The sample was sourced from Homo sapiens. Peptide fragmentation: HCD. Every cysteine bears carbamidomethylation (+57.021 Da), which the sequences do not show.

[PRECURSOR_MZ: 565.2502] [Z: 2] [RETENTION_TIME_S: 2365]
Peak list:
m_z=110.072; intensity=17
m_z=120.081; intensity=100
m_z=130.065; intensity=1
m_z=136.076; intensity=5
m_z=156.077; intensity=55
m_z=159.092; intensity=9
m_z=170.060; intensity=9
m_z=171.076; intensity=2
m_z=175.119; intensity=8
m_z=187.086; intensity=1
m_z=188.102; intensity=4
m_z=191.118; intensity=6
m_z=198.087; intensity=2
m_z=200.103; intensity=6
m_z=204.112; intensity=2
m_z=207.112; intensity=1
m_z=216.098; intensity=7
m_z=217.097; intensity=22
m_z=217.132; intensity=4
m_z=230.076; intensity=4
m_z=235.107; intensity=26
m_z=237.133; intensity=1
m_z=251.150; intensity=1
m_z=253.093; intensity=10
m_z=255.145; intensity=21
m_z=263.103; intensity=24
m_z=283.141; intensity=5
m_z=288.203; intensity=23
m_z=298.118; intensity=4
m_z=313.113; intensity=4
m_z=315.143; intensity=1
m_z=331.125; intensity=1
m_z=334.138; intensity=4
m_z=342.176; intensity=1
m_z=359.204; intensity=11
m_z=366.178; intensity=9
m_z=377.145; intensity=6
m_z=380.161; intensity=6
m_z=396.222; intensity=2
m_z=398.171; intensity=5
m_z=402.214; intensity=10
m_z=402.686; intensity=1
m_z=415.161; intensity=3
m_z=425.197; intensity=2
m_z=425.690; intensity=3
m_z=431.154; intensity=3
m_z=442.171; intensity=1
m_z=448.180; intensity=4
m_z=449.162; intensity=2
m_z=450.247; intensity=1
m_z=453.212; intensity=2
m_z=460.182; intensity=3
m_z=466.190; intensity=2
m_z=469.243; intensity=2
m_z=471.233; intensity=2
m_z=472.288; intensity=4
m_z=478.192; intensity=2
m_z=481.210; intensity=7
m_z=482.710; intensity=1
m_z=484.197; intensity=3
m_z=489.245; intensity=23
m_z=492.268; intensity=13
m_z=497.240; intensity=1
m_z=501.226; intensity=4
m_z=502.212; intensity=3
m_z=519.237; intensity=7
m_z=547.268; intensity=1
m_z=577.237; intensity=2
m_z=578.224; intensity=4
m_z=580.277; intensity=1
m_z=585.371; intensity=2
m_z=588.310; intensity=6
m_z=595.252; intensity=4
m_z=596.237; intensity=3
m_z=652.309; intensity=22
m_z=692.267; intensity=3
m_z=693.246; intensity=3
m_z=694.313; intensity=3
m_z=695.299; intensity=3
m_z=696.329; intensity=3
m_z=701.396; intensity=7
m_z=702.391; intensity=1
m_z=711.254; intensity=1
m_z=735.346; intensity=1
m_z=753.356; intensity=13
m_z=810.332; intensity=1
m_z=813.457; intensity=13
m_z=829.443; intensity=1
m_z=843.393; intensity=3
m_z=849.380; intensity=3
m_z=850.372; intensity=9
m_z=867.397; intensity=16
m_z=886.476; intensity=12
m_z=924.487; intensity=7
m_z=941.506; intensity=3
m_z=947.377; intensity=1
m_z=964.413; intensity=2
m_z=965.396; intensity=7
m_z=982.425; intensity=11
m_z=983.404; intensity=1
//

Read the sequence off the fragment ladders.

With m/z 565.2502 and charge 2+, the precursor has a neutral mass of 1128.486 Da.

y-ion series, C-terminus onward, starting at 19.018 (water plus a proton):
y1 156.077: +137.059 = H
y2 255.145: +99.068 = V
y3 402.214: +147.069 = F
y4 489.245: +87.031 = S
y5 652.309: +163.064 = Y
y6 753.356: +101.047 = T
y7 867.397: +114.041 = N
y8 982.425: +115.028 = D
Subtract the last y ion from the whole peptide (MH+): 147.07 = F

The b ladder begins at 1.007 (a proton) and is read from the N-terminus:
b2 263.103: +262.096 = a gap that could be D + F, or M + M
b3 377.145: +114.042 = N
b4 478.192: +101.047 = T

Matched peptide: FDNTYSFVH. Calculated mass: 1128.488 Da.

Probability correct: 0.99
Peak identities: 156.077 -> y1, 255.145 -> y2, 402.214 -> y3, 489.245 -> y4, 652.309 -> y5, 753.356 -> y6, 867.397 -> y7, 982.425 -> y8, 263.103 -> b2, 377.145 -> b3, 478.192 -> b4, 237.133 -> y2-H2O, 471.233 -> y4-H2O, 735.346 -> y6-H2O, 849.380 -> y7-H2O, 850.372 -> y7-NH3, 425.197 -> y7-H2O(2+), 425.690 -> y7-NH3(2+), 964.413 -> y8-H2O, 965.396 -> y8-NH3, 482.710 -> y8-H2O(2+), 460.182 -> b4-H2O, 235.107 -> a2, 188.102 -> internal NT-CO, 198.087 -> internal NT-H2O, 216.098 -> internal NT, 230.076 -> internal DN, 313.113 -> internal DNT-H2O, 331.125 -> internal DNT, 380.161 -> internal YSF-H2O, 398.171 -> internal YSF, 466.190 -> internal NTYS, 497.240 -> internal YSFV, 110.072 -> immonium H, 120.081 -> immonium F, 136.076 -> immonium Y